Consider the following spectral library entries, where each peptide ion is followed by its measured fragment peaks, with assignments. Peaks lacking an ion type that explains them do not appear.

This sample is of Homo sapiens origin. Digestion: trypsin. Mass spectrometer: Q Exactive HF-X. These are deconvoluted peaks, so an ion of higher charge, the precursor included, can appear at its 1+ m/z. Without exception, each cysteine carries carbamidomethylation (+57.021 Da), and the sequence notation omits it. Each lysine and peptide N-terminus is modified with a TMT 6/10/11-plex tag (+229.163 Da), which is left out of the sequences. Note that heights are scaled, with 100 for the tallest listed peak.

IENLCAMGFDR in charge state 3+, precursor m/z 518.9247
104.053 (10) [Imm-M]
112.087 (9) [Imm-R-NH3]
120.081 (44) [Imm-F]
133.043 (34) [Imm-C(cam)]
158.093 (11) [y1-NH3]
175.119 (59) [y1]
230.171 (44) [intact tag]
273.120 (15) [y2-NH3]
315.260 (15) [a1]
343.255 (32) [b1]
444.303 (6) [a2]
472.298 (46) [b2]
477.210 (7) [y4-NH3]
494.237 (37) [y4]
558.346 (17) [a3]
586.342 (100) [b3]
625.278 (25) [y5]
671.431 (15) [a4]
696.315 (30) [y6]
699.426 (23) [b4]
856.347 (12) [y7]
859.457 (5) [b5]
Assignment confidence: 99%

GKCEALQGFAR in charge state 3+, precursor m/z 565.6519
101.071 (10) [Imm-Q]
112.087 (10) [Imm-R-NH3]
120.081 (29) [Imm-F]
158.093 (16) [y1-NH3]
175.119 (82) [y1]
229.130 (8) [y2-NH3]
230.171 (100) [intact tag]
450.247 (7) [y4]
467.265 (9) [b4^2+]
578.306 (7) [y5]
1004.560 (36) [b5]
1089.651 (12) [a6]
1117.648 (23) [b6]
Assignment confidence: 99%

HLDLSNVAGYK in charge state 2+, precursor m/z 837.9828
110.072 (8) [Imm-H]
136.076 (8) [Imm-Y]
230.171 (100) [intact tag]
339.235 (17) [a1]
367.230 (49) [b1]
376.277 (28) [y1]
480.315 (14) [b2]
595.342 (47) [b3]
596.364 (28) [y3]
667.400 (19) [y4]
708.427 (10) [b4]
766.468 (10) [y5]
880.510 (8) [y6]
909.502 (18) [b6]
967.544 (11) [y7]
1008.571 (9) [b7]
1080.627 (13) [y8]
1195.656 (9) [y9]
1308.741 (9) [y10]
1674.963 (42) [precursor]
Assignment confidence: 99%